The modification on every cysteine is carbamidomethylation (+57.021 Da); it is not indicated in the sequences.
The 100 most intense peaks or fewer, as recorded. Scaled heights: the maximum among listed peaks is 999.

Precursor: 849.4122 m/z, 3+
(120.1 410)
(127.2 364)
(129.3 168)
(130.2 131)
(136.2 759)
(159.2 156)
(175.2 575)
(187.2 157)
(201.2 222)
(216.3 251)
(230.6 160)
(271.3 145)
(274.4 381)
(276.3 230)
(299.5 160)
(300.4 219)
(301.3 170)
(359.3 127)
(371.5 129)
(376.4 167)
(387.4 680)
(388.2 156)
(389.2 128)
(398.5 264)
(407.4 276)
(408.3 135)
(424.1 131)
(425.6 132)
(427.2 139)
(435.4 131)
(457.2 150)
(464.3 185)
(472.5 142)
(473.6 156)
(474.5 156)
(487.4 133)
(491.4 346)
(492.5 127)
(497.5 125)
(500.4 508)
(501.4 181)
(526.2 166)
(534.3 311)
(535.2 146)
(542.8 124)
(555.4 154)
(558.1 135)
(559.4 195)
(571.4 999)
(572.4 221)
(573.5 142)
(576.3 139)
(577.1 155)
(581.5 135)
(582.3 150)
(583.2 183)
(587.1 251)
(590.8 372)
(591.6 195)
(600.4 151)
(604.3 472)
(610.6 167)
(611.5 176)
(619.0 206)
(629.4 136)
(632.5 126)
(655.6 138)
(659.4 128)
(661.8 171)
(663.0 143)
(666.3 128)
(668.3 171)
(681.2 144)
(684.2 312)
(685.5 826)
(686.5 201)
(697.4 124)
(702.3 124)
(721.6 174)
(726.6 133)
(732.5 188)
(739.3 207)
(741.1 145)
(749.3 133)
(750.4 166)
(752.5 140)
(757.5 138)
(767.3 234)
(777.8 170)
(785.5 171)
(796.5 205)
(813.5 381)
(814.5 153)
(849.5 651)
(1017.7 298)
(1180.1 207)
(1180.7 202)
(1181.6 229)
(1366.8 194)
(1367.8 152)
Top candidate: TNCDLYEK[+43.0058]LGEYGFQNAILVR, strong, 90%
Molecular formula: C112H172N30O36S
Calculated monoisotopic mass: 2545.2271 Da
Matched intensity: 46%
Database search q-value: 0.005
Source protein: Albumin (Alb, P07724)
Position in protein: 414-434
Species: Mus musculus
Residues the ladder does not order: T1-N2, C3-D4, E7-K8, L9-G10, G13-F14
Peak annotations: 175.2 (y_1 +R), 274.4 (y_2 +V), 387.4 (y_3 +L), 500.4 (y_4 +I), 571.4 (y_5 +A), 685.5 (y_6 +N), 813.5 (y_7 +Q), 1017.7 (y_9 +GF), 1180.7 (y_10 +Y), 655.6 (y_11++ +E), 216.3 (b_2 +TN), 491.4 (b_4 +CD), 604.3 (b_5 +L), 767.3 (b_6 +Y), 534.3 (b_8++ +EK[+43.0058]), 796.5 (y_7-NH3), 749.3 (b_6-H2O), 750.4 (b_6-NH3), 590.8 (y_10++ or b_9++), 684.2 (y_12++ or b_11++), 1366.8 (y_12 or b_11), 120.1 (imm F), 136.2 (imm Y), 388.2 (y_3 isotope), 492.5 (b_4 isotope), 501.4 (y_4 isotope), 572.4 (y_5 isotope), 686.5 (y_6 isotope), 814.5 (y_7 isotope)

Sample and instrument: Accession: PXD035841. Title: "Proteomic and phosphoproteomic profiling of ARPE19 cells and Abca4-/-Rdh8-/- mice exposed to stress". Organisms in this study: Homo sapiens and Mus musculus. enzyme=trypsin. MS/MS on Orbitrap Fusion Lumos, fragmentation by HCD. The fragment scans are low resolution (about ±0.5 m/z).